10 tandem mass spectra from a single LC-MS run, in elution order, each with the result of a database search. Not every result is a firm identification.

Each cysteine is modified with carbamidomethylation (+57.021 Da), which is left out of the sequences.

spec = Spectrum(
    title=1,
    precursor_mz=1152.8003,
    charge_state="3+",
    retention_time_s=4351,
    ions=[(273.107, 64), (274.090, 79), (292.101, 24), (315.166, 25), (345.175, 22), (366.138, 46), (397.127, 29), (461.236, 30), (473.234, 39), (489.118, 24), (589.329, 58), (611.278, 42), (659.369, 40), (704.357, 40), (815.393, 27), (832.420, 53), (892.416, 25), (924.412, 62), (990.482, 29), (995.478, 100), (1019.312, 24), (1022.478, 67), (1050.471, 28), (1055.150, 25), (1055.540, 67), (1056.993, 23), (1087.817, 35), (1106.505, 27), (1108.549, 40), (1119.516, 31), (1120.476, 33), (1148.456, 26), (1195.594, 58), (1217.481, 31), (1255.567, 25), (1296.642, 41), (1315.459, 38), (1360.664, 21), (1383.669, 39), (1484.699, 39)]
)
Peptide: SEKQS[+79.9663]S[+79.9663]PDQVS[+79.9663]PVSEM[+15.9949]TSTSLYQDKQEGK
Confidence: 90%
Runners-up: SEKQS[+79.9663]S[+79.9663]PDQVS[+79.9663]P[+15.9949]VSEMTSTSLYQDKQEGK (5%)
The peaks do not settle the modification site.
Labelled peaks under the best match:
461.236,y4+
589.329,y5+
704.357,y6+
832.420,y7+
995.478,y8+
1108.549,y9+
1195.594,y10+
1296.642,y11+
1383.669,y12+
1484.699,y13+
924.412,y16++
1022.478,y18++
345.175,b3+
473.234,b4+
1019.312,b8+
315.166,y3-H2O+
815.393,y7-NH3+
892.416,y16-CH4SO++
990.482,y18-CH4SO++
1056.993,y19-H3PO4++
1148.456,b10-H3PO4+
1315.459,b11-H3PO4+

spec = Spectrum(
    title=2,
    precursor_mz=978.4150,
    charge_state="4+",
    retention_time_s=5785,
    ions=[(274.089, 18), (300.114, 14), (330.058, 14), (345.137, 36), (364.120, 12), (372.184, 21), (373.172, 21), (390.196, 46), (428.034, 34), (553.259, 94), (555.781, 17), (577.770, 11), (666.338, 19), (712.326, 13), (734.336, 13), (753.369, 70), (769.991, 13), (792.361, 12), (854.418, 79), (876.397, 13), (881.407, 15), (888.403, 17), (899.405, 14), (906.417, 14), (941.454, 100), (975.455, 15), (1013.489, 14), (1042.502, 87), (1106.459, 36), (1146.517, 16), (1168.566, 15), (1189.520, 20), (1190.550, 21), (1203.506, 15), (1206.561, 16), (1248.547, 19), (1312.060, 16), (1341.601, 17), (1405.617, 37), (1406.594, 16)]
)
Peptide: GAESPFEEKSEKQSS[+79.9663]PDQVS[+79.9663]PVSEM[+15.9949]TSTSLYQDK at M+2
Confidence: 35%
Runners-up: GAESPFEEKSEKQS[+79.9663]SPDQVS[+79.9663]PVSEM[+15.9949]TSTSLYQDK at M+2 (10%); GAESPFEEKSEKQS[+79.9663]S[+79.9663]PDQVSPVSEM[+15.9949]TSTSLYQDK at M+2 (10%); GAES[+79.9663]PFEEKSEKQSS[+79.9663]PDQVSPVSEM[+15.9949]TSTSLYQDK at M+2 (5%); anything else (40%)
The peaks do not settle the modification site.
Labelled peaks under the best match:
390.196,y3+
553.259,y4+
666.338,y5+
753.369,y6+
854.418,y7+
941.454,y8+
1042.502,y9+
1189.520,y10+
1405.617,y12+
345.137,b4+
975.455,b9+
372.184,y3-H2O+
373.172,y3-NH3+
1341.601,y12-CH4SO+
792.361,y14-H2O++
1203.506,b22-H3PO4++

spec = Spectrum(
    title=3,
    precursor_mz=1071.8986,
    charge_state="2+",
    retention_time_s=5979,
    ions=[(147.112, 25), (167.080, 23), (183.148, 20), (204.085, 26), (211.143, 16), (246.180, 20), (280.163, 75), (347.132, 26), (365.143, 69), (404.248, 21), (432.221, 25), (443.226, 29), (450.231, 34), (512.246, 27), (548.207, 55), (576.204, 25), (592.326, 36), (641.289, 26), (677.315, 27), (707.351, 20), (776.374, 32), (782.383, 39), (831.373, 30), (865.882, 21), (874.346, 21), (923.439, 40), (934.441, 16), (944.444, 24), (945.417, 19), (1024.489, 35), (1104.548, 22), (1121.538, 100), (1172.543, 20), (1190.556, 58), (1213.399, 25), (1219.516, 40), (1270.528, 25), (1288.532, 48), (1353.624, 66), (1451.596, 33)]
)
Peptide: ESS[+79.9663]PLYS[+79.9663]PTFS[+79.9663]DSTSAVK
Confidence: 75%
Runners-up: ES[+79.9663]SPLYS[+79.9663]PTFS[+79.9663]DSTSAVK (20%)
The peaks do not settle the modification site.
Labelled peaks under the best match:
147.112,y1+
246.180,y2+
404.248,y4+
592.326,y6+
707.351,y7+
874.346,y8+
1219.516,y11+
776.374,y8-H3PO4+
923.439,y9-H3PO4+
1024.489,y10-H3PO4+
1121.538,y11-H3PO4+
1288.532,y12-H3PO4+
1451.596,y13-H3PO4+
831.373,y15-H3PO4++
576.204,b5-H2O+

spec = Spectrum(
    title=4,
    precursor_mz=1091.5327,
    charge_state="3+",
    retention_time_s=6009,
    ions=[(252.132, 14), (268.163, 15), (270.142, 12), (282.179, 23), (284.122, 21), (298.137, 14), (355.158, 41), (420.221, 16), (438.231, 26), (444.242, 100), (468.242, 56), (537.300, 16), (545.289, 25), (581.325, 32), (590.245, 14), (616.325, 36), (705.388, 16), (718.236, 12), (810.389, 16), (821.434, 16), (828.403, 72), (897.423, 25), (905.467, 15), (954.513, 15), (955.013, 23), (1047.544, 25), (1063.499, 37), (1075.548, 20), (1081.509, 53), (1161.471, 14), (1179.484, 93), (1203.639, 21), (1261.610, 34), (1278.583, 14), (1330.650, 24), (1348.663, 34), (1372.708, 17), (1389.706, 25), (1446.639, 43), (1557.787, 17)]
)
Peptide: ADPALLNN[+0.9840]HSNLKPAPTAPAVPSS[+79.9663]PDATPEAK
Confidence: 45%
Runners-up: ADPALLN[+0.9840]NHSNLKPAPTAPAVPSS[+79.9663]PDATPEAK (25%); ADPALLNNHSN[+0.9840]LKPAPTAPAVPSS[+79.9663]PDATPEAK (15%)
Labelled peaks under the best match:
444.242,y4+
545.289,y5+
616.325,y6+
828.403,y8+
1179.484,y11+
590.245,y11++
1446.639,y14+
284.122,b3+
355.158,b4+
468.242,b5+
581.325,b6+
810.389,b8+
1261.610,b12+
1389.706,b13+
1557.787,b15+
1047.544,b21++
897.423,y9-H3PO4+
1081.509,y11-H3PO4+
1161.471,y11-H2O+
1348.663,y14-H3PO4+
252.132,int APT-H2O
268.163,int PAV
270.142,int APT
282.179,int PAL
298.137,int PEA
438.231,int PAPTA
537.300,int PTAPAV

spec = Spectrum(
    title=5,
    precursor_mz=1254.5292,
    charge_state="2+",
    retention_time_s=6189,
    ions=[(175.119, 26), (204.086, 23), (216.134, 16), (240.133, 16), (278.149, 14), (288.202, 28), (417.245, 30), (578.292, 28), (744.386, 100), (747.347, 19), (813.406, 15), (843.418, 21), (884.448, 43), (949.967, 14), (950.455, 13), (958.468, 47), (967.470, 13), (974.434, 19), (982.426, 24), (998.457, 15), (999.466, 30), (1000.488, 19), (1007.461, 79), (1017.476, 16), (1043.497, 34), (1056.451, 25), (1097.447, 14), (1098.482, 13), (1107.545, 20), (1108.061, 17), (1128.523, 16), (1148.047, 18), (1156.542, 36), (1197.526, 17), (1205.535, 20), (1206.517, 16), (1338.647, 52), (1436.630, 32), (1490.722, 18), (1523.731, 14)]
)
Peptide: SKT[+79.9663]PPSNLS[+79.9663]PIEDAS[+79.9663]PTEELR
Confidence: 85%
Runners-up: SKT[+79.9663]PPS[+79.9663]NLSPIEDAS[+79.9663]PTEELR (5%); S[+79.9663]KTPPSNLS[+79.9663]PIEDAS[+79.9663]PTEELR (5%)
The peaks do not settle the modification site.
Labelled peaks under the best match:
175.119,y1+
288.202,y2+
417.245,y3+
744.386,y6+
982.426,y8+
1097.447,y9+
1436.630,y12+
1056.451,y18++
216.134,b2+
813.406,y7-H3PO4+
884.448,y8-H3PO4+
999.466,y9-H3PO4+
1128.523,y10-H3PO4+
1338.647,y12-H3PO4+
1007.461,y18-H3PO4++
974.434,b9-H3PO4+
1205.535,parent-H3PO4++

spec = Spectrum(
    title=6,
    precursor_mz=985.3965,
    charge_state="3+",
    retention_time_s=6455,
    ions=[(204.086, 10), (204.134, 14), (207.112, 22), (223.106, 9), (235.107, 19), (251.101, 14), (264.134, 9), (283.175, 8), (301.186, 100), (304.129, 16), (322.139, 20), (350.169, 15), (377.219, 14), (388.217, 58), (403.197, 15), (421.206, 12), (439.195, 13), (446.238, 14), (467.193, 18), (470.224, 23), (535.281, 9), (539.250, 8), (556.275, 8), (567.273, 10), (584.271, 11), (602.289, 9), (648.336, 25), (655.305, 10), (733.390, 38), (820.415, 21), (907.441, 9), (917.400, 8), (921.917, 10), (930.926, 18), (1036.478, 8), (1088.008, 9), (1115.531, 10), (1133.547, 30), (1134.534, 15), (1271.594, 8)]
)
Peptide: AYSYVASSS[+79.9663]PPLS[+79.9663]PSS[+79.9663]PSESPTFSPGK
Confidence: 55%
Runners-up: AYSYVASSS[+79.9663]PPLS[+79.9663]PS[+79.9663]SPSESPTFSPGK (15%); AYSYVASSS[+79.9663]PPLSPS[+79.9663]S[+79.9663]PSESPTFSPGK (10%); anything else (20%)
The peaks do not settle the modification site.
Labelled peaks under the best match:
204.134,y2+
301.186,y3+
388.217,y4+
535.281,y5+
733.390,y7+
820.415,y8+
1036.478,y10+
1133.547,y11+
567.273,y11++
235.107,b2+
322.139,b3+
584.271,b5+
655.305,b6+
283.175,y3-H2O+
1115.531,y11-H2O+
930.926,y18-H3PO4++
304.129,b3-H2O+
467.193,b4-H2O+
207.112,a2+
556.275,a5+
223.106,int YS-CO
251.101,int YS
350.169,int SYV
421.206,int SYVA

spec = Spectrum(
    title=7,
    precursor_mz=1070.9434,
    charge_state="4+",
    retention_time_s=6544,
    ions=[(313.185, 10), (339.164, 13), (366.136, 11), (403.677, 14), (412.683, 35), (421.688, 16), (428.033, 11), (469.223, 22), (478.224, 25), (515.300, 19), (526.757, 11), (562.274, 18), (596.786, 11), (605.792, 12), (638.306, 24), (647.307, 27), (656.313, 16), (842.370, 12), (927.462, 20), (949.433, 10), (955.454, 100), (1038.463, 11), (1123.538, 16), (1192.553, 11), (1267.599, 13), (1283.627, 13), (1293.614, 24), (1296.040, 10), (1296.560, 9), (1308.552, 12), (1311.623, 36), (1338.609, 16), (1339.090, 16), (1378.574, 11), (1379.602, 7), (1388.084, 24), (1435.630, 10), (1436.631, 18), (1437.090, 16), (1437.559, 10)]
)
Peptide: no reliable match

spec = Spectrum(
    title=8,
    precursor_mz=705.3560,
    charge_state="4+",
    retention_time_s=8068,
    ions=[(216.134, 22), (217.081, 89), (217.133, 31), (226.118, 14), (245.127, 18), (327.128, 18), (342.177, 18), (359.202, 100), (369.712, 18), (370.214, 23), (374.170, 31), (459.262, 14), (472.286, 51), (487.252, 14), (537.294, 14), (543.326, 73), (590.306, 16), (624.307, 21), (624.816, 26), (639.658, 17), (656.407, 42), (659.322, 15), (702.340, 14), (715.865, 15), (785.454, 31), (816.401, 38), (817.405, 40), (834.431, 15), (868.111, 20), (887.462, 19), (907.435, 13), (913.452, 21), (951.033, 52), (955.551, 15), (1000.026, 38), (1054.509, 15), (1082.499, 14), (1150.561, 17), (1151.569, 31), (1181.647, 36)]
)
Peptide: TDTGTESKPQGVIRS[+79.9663]PQGLELALPSR at M+1
Confidence: 35%
Runners-up: TDTGT[+79.9663]ESKPQGVIRSPQ[+0.9840]GLELALPSR (15%); TDTGTES[+79.9663]KPQGVIRSPQGLELALPSR at M+1 (15%); TDT[+79.9663]GTESKPQGVIRSPQGLELALPSR at M+1 (10%); anything else (25%)
Labelled peaks under the best match:
359.202,y3+
472.286,y4+
543.326,y5+
656.407,y6+
785.454,y7+
955.551,y9+
217.081,b2+
342.177,y3-NH3+

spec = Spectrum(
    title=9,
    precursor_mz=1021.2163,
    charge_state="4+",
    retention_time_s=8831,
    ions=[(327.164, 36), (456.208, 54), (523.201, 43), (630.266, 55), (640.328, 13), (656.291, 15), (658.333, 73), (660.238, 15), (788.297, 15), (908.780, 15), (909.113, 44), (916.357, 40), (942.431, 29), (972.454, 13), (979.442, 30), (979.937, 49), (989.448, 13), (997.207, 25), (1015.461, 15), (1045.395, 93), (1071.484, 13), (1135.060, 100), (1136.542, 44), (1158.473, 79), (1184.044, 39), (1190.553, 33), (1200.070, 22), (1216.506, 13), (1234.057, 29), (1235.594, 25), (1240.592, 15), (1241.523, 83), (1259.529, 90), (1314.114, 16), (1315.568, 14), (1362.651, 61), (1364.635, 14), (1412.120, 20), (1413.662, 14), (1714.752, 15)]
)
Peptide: MEFHDQQELTPSAAEPLDTKEEESEKQS[+79.9663]KPGEDLK at M+1
Confidence: 50%
Runners-up: MEFHDQQELTPSAAEPLDTKEEES[+79.9663]EKQSKPGEDLK at M+1 (20%); MEFHDQQELTPSAAEPLDT[+79.9663]KEEESEKQSKPGEDLK at M+1 (15%)
The peaks do not settle the modification site.
Labelled peaks under the best match:
658.333,y6+
1184.044,y20++
660.238,b5+
788.297,b6+
916.357,b7+
1045.395,b8+
523.201,b8++
1158.473,b9+
1259.529,b10+
630.266,b10++
640.328,y6-H2O+
1135.060,y20-H3PO4++
1314.114,y24-H3PO4++
1362.651,y25-H3PO4++
1241.523,b10-H2O+
327.164,int PSAA
456.208,int PSAAE

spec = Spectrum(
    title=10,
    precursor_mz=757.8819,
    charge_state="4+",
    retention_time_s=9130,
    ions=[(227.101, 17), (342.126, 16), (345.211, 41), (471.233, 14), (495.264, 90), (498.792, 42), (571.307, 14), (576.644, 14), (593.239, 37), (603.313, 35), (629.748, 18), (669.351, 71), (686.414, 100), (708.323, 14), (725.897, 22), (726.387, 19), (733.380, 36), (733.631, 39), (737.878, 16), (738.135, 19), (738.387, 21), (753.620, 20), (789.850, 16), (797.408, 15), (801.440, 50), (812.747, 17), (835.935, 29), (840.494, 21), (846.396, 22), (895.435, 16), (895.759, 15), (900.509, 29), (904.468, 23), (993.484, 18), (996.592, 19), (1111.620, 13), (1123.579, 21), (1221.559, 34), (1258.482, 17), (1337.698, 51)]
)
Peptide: S[+79.9663]PARTPPASLYHGYLPEN[+0.9840]GVLRPEPTK
Confidence: 90%
Labelled peaks:
345.211,y3+
571.307,y5+
840.494,y7+
996.592,y9+
498.792,y9++
1111.620,y10+
1337.698,y12+
669.351,y12++
725.897,y13++
835.935,y15++
904.468,y16++
603.313,y16+++
812.747,y22+++
593.239,b5+
1221.559,b11+
708.323,b13++
789.850,b14++
846.396,b15++
895.435,b24+++
495.264,b5-H3PO4+
1123.579,b11-H3PO4+
797.408,b15-H3PO4++
733.380,parent-H3PO4++++
753.620,parent-NH3++++
227.101,int PE
342.126,int PEN[+0.9840]
471.233,int LYHG
733.631,parent-H3PO4++++ 13C

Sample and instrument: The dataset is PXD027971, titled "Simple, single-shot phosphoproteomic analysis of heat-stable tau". The study's record names Macaca mulatta and Rattus norvegicus. Sample conditions: material: dorsolateral prefrontal cortex; time: 15.5 years of age; age group: young; extract: heat-stable fraction, TiO2 phosphopeptide enrichment. The proteins had been digested by trypsin. Measured on Q Exactive.